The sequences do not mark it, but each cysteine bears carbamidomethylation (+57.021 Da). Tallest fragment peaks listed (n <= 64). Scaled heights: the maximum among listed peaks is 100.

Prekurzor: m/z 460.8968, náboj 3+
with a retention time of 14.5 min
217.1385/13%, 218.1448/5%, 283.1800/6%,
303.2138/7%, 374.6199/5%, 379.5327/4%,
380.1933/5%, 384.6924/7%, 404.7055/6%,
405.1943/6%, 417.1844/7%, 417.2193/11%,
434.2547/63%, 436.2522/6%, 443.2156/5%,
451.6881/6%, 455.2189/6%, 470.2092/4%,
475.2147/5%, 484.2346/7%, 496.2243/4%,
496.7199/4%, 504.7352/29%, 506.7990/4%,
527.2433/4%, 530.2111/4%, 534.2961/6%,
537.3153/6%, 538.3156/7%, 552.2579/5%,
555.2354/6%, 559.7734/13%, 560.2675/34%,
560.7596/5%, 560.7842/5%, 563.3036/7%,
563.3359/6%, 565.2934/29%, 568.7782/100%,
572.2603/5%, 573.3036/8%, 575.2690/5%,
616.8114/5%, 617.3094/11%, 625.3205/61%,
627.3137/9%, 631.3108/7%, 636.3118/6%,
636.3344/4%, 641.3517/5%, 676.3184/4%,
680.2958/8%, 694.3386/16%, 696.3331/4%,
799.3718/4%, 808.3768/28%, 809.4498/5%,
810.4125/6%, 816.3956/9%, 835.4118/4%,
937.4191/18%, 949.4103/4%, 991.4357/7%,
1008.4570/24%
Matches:
1. MLKAENEMMKR: 99%
PTMs: none
Chemical formula: C56H101N17O17S3
Monoisotopic mass: 1379.6723 Da
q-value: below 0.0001
Measured neutral mass: 1379.669 Da
Labelled peaks: a2 (217.1385), y2 (303.2138), y10+++ (417.2193), y3 (434.2547), p-NH3+++ (455.2189), y8-NH3++ (496.2243), y8++ (504.7352), y9-H2O++ (559.7734), y9-NH3++ (560.2675), y4 (565.2934), y9++ (568.7782), b5 (573.3036), y10-NH3++ (616.8114), y10++ (625.3205), y5-H2O (676.3184), y5 (694.3386), b7-NH3 (799.3718), y6 (808.3768), b7 (816.3956), y7 (937.4191), y8-NH3 (991.4357), y8 (1008.4570)

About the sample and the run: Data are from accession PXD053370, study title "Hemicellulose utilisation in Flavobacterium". Sampled organism(s): Flavobacterium sp. F52. Sample details: strain: DSM2064 (UW101); material: whole cells; medium: minimal A medium with glucose. The protease used was trypsin. Mass spectrometer: Orbitrap Fusion.